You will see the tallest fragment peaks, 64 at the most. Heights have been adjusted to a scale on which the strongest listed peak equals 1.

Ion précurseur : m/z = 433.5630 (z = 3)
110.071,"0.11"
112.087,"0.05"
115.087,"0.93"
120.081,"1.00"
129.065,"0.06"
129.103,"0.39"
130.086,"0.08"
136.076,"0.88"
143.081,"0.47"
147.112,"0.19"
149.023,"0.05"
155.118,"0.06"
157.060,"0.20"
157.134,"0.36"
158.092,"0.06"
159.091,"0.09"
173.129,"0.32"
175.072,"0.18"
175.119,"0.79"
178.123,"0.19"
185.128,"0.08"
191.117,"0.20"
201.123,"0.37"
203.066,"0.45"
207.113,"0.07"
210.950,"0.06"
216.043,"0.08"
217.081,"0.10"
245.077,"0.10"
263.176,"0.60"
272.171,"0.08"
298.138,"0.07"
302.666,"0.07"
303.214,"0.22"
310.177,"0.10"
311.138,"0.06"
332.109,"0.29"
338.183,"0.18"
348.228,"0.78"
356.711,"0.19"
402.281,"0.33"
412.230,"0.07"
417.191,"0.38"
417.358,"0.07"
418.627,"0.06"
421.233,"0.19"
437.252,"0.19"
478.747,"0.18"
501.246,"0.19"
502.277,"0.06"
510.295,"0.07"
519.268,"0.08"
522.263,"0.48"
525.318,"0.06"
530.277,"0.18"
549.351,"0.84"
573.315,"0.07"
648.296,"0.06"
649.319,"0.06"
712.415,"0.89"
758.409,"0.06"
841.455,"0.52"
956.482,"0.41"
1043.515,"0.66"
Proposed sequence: AALSDEYFVKR (prob. 99%)
Modified residues: none
Molecular formula: C59H91N15O18
Calculated monoisotopic mass: 1297.6667 Da
Precursor error: +0.4 ppm
Bond coverage: 9 of 10
Organism: Solanum lycopersicum
Precursor neutral mass: 1297.667 Da
Annotation: 175.12 -> y1; 303.21 -> y2; 402.28 -> y3; 549.35 -> y4; 712.42 -> y5; 356.71 -> y5(2+); 841.46 -> y6; 421.23 -> y6(2+); 956.48 -> y7; 478.75 -> y7(2+); 1043.52 -> y8; 522.26 -> y8(2+); 143.08 -> b2; 158.09 -> y1-17; 412.23 -> y6-18(2+); 115.09 -> a2; 157.13 -> int. AL-28; 173.13 -> int. LS-28; 175.07 -> int. SD-28; 185.13 -> int. AL; 201.12 -> int. LS; 203.07 -> int. SD; 217.08 -> int. DE-28; 245.08 -> int. DE; 311.14 -> int. YF; 332.11 -> int. SDE; 112.09 -> Imm-R-17; 120.08 -> Imm-F; 136.08 -> Imm-Y

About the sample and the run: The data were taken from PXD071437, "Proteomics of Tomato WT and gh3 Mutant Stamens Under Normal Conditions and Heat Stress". Sample from Solanum lycopersicum. Conditions of this sample: strain: Micro-Tom; material: stamens from 10 mm floral buds. Proteolysis was carried out with trypsin. Recorded on Q Exactive.